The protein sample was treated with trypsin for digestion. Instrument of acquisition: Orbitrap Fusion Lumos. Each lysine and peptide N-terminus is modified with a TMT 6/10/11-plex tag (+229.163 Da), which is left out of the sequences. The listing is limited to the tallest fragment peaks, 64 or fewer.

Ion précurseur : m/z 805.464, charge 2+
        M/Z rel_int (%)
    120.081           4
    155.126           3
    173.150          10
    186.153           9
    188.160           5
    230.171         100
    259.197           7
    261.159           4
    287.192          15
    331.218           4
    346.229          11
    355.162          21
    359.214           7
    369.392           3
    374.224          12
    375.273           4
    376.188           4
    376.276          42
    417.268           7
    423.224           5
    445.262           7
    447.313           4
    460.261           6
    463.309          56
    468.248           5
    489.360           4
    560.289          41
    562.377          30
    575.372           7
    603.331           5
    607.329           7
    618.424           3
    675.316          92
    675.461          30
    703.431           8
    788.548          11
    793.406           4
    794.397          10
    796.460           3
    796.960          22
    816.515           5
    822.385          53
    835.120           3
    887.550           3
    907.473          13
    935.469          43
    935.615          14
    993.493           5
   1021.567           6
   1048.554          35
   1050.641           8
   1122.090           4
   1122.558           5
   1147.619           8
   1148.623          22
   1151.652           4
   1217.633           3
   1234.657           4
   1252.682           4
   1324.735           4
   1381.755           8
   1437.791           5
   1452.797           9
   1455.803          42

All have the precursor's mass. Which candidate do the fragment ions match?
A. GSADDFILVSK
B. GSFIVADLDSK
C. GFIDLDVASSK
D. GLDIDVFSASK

A
Matched ions (b and y): 17 for A, 6 for B, 5 for C and 5 for D.

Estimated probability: 0.99
Fragment assignments: 230.17 intact tag, 675.32 b_5, 463.31 y_2, 822.39 b_6, 935.47 b_7, 376.28 y_1, 560.29 b_4, 1048.55 b_8, 675.46 y_4, 562.38 y_3, 287.19 b_1, 935.62 y_6, 907.47 a_7, 374.22 b_2, 346.23 a_2, 788.55 y_5, 1147.62 b_9, 1050.64 y_7, 417.27 a_3, 259.20 a_1, 445.26 b_3, 376.19 internal DFI, 1234.66 b_10, 261.16 internal FI, 120.08 imm. F, 796.46 precursor-18(2+)